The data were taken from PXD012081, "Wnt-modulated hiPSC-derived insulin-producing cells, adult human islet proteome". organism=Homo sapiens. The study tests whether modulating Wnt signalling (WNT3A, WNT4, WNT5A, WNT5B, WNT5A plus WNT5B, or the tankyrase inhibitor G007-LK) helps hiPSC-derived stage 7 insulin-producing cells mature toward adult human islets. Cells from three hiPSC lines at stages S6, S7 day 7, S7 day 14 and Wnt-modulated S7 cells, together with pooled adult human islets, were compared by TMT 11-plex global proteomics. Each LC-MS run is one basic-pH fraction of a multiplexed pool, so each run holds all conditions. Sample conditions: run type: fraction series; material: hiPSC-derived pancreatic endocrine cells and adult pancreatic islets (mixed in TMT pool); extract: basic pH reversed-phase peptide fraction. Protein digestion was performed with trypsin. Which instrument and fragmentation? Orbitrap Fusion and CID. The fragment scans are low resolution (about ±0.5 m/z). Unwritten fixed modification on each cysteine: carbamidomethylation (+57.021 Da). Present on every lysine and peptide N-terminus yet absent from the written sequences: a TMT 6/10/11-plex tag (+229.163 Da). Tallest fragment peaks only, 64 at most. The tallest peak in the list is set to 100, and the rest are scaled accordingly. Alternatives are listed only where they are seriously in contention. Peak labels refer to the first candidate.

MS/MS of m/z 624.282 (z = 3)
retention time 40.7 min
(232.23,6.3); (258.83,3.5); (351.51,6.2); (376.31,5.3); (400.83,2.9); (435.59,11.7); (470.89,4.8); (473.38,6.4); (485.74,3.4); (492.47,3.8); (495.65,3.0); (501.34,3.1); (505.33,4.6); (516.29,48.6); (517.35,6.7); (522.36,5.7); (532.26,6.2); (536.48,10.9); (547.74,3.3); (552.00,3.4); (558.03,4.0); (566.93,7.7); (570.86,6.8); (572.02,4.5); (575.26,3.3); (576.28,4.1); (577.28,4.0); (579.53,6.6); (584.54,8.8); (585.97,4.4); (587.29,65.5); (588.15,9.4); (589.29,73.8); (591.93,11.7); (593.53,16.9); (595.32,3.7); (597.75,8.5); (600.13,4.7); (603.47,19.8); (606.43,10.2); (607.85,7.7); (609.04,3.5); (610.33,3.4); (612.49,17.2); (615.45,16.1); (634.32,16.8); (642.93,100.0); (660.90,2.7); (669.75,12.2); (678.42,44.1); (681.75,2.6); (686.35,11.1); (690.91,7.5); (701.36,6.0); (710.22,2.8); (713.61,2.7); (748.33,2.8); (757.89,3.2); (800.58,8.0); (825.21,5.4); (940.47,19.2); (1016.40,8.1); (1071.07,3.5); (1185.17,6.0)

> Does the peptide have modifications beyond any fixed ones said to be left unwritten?
No.

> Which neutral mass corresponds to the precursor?
The m/z less the proton mass (1.00728), all multiplied by 3, is 1869.824 Da.

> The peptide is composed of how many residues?
The peptide has 14 residues.

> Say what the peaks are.
y4 (516.29) | y5 (587.29) | y6 (686.35) | y7 (800.58) | y7++ (400.83) | b2 (522.36) | b6 (940.47) | b7++ (536.48) | b8++ (593.53) | b9++ (642.93) | b10++ (678.42) | b8-H2O++ (584.54) | a3 (595.32) | y4 isotope (517.35) | y5 isotope (588.15)

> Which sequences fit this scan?
EYTSDDMNVAPEDR (near certain, 99%)

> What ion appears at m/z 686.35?
Peak m/z 686.35 -> y6: the last 6 residues (VAPEDR), charge 1+.